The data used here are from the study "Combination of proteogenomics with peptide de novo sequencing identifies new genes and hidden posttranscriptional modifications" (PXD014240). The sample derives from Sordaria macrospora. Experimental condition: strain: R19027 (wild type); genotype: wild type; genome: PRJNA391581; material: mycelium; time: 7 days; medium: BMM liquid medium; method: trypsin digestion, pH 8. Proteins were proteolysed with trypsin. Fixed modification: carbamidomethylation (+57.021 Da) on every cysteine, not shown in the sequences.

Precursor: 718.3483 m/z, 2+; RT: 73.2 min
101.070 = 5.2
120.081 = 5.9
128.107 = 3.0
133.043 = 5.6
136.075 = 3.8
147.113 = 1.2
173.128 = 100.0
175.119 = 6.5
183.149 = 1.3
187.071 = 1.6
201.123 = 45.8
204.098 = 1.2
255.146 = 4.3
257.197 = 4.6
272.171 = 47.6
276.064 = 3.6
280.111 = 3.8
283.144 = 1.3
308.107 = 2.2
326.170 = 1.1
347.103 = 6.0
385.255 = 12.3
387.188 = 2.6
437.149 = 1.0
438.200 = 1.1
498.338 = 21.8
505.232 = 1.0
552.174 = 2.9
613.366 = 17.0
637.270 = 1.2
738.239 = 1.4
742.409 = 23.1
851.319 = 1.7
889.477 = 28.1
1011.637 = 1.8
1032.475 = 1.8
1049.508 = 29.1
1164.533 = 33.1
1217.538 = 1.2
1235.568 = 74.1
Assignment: TVADCFEDLIPR
Assignment confidence: 99%
Also possible: none close
Molecular formula: C62H98N16O21S | Calculated monoisotopic mass: 1434.6813 Da | Precursor mass error: +0.5 ppm | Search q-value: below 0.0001 | Protein: Bromo domain-containing protein (SMACR_04975, A0A8S8ZGS0) | Residues: 68-79 | Species: Sordaria macrospora | Precursor neutral mass: 1434.682 Da
Interpreted peaks:
101.070 = 5.2 (?)
120.081 = 5.9 (imm(F))
128.107 = 3.0 (?)
133.043 = 5.6 (imm(C(cam)))
136.075 = 3.8 (?)
147.113 = 1.2 (?)
173.128 = 100.0 (a2)
175.119 = 6.5 (y1)
183.149 = 1.3 (?)
187.071 = 1.6 (int AD)
201.123 = 45.8 (b2)
204.098 = 1.2 (?)
255.146 = 4.3 (y2-NH3)
257.197 = 4.6 (?)
272.171 = 47.6 (y2)
276.064 = 3.6 (int DC)
280.111 = 3.8 (int CF-CO)
283.144 = 1.3 (?)
308.107 = 2.2 (int CF)
326.170 = 1.1 (?)
347.103 = 6.0 (int ADC)
385.255 = 12.3 (y3)
387.188 = 2.6 (b4)
437.149 = 1.0 (int CFE)
438.200 = 1.1 (?)
498.338 = 21.8 (y4)
505.232 = 1.0 (int FEDL)
552.174 = 2.9 (int DCFE)
613.366 = 17.0 (y5)
637.270 = 1.2 (?)
738.239 = 1.4 (?)
742.409 = 23.1 (y6)
851.319 = 1.7 (?)
889.477 = 28.1 (y7)
1011.637 = 1.8 (?)
1032.475 = 1.8 (y8-NH3)
1049.508 = 29.1 (y8)
1164.533 = 33.1 (b10)
1217.538 = 1.2 (?)
1235.568 = 74.1 (y10)